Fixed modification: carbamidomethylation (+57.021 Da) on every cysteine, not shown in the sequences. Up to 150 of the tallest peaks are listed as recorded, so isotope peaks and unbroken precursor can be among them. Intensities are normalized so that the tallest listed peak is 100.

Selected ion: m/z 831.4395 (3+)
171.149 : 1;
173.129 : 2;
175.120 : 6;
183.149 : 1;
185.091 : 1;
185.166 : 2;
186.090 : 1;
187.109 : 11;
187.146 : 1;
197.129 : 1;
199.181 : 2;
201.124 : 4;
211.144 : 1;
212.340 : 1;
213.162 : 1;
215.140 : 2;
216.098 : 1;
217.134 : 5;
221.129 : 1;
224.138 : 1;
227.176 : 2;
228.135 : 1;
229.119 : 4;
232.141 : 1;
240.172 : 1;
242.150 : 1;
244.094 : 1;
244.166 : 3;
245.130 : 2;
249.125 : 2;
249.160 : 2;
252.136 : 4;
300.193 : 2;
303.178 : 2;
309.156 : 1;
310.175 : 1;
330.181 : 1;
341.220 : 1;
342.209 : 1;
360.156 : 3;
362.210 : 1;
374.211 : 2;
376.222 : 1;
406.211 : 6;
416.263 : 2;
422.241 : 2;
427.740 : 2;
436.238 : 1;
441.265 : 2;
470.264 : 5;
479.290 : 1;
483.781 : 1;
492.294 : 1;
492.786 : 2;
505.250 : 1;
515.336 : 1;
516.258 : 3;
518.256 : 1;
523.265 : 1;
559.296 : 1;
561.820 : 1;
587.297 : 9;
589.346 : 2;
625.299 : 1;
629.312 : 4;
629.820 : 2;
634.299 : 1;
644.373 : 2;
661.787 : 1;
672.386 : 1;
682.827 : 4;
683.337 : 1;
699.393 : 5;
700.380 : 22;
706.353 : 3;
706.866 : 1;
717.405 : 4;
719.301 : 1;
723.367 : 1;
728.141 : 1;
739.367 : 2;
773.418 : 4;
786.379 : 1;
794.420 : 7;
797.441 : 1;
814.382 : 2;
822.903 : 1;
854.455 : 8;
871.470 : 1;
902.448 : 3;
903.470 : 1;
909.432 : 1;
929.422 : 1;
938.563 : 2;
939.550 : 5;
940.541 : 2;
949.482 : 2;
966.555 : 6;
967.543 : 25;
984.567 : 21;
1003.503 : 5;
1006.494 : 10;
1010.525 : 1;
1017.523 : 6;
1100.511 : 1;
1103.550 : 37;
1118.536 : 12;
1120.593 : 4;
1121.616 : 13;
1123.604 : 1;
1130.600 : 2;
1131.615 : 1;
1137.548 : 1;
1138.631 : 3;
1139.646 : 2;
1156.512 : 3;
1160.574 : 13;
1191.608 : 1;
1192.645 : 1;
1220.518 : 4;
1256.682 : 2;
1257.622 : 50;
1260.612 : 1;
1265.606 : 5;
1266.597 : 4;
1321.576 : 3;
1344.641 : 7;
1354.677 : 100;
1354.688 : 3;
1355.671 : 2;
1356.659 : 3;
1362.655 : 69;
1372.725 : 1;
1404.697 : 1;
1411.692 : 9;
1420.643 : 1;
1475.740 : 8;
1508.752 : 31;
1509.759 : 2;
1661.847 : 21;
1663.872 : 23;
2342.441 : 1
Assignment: QPGLHALPGLPGPPGPPDASINYAR (0.99)
Modified residues: none | Molecular formula: C113H174N32O32 | Measured neutral mass: 2491.297 Da | Residues the ladder does not order: Q1-L7, P8-G9, A19-I21, N22-A24
Assignments: 175.12 y1 | 523.27 y4 | 794.42 y7 | 909.43 y8 | 1006.49 y9 | 1103.55 y10 | 1160.57 y11 | 1257.62 y12 | 629.31 y12(2+) | 1354.68 y13 | 1411.69 y14 | 706.35 y14(2+) | 1508.75 y15 | 717.41 b7 | 871.47 b9 | 436.24 b9(2+) | 984.57 b10 | 492.79 b10(2+) | 1138.63 b12 | 505.25 y4-H2O | 1661.85 y17-NH3 | 516.26 b5-NH3 | 587.30 b6-NH3 | 699.39 b7-H2O | 700.38 b7-NH3 | 797.44 b8-NH3 | 854.46 b9-NH3 | 966.56 b10-H2O | 967.54 b10-NH3 | 483.78 b10-H2O(2+) | 1121.62 b12-NH3 | 1372.73 b15-NH3 | 173.13 int(SI-CO) | 183.15 int(LP-CO) | 201.12 int(SI) | 211.14 int(LP) | 228.14 int(IN) | 252.14 int(PGP) | 309.16 int(GPPG) | 406.21 int(PGPPG) | 422.24 int(PGLPG) | 589.35 int(PGLHAL) | 1355.67 y13 13C | 1509.76 y15 13C

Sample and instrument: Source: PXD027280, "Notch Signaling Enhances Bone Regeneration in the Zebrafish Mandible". The sample under study is from Danio rerio. Recorded for this sample: material: regenerating mandible tissue. The proteins were cleaved with trypsin. Measured on Q Exactive HF. Where isotope peaks gave a fragment's charge, it was converted to its singly charged m/z.